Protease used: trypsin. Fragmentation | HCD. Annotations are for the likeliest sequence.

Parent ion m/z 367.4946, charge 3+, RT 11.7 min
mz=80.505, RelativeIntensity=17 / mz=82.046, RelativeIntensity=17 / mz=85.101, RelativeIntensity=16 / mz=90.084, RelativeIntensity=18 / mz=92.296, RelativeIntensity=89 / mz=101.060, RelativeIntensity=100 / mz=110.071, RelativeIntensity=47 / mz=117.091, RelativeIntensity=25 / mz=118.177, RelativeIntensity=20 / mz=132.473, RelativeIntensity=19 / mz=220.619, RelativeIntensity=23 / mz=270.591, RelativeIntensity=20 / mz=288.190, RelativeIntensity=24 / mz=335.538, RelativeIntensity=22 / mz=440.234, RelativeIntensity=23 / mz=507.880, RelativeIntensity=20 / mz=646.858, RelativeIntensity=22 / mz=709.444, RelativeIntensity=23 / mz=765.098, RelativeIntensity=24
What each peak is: -
ID: not identified